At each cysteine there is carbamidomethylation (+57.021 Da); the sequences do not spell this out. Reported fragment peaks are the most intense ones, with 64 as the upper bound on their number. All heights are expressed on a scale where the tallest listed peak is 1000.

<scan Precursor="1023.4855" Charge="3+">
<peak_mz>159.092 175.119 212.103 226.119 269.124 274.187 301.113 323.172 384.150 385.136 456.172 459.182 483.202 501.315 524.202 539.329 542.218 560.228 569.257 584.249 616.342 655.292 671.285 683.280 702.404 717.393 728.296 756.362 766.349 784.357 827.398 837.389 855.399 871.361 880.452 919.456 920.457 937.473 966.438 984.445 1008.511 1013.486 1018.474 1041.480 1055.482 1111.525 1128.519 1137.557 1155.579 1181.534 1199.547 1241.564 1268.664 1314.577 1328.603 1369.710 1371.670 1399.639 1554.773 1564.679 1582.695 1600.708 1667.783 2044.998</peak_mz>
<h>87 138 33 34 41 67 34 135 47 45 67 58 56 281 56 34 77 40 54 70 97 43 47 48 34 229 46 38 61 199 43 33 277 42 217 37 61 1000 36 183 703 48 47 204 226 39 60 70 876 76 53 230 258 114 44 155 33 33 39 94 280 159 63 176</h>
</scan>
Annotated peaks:
- 159.092: W immonium
- 175.119: y1
- 226.119: int(PQ)
- 274.187: y2
- 301.113: int(DGQ)
- 323.172: int(PPQ)
- 483.202: int(PPQC)
- 501.315: y4
- 584.249: int(PPQCT)
- 616.342: y5
- 671.285: int(PPQCTS)
- 683.280: b6
- 717.393: y6
- 871.361: b8
- 880.452: y7
- 919.456: y8-H2O
- 937.473: y8
- 966.438: b9-H2O
- 984.445: b9
- 1008.511: y9
- 1055.482: b10
- 1155.579: y10
- 1241.564: b11
- 1268.664: y11
- 1328.603: b12
- 1369.710: y12
- 1399.639: b13
Possible sequences: {"AEPPQCTSLAWSADGQTLFAGYTDNLVR": 0.99}
Modified residues: only the fixed ones | Chemical formula: C134H202N36O45S | Monoisotopic mass: 3067.4345 Da | Precursor error: +0.0 ppm | Bond coverage: 18 of 27 | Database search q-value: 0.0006 | Protein match: Small ribosomal subunit protein RACK1 (Rack1, A0A8C2MBB0) | Location: 281-308 | Order not fixed by the main ion series: A1-C6, T7-S8, D14-Q16, N25-L26

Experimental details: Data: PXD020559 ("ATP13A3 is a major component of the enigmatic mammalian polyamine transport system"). Origin (species): Cricetulus griseus. The sample: strain: CHO cells; material: cells; extract: membrane fraction. Proteins were proteolysed with trypsin. The instrument used was Q Exactive HF. The software merged each recognised isotope cluster into one peak at charge 1.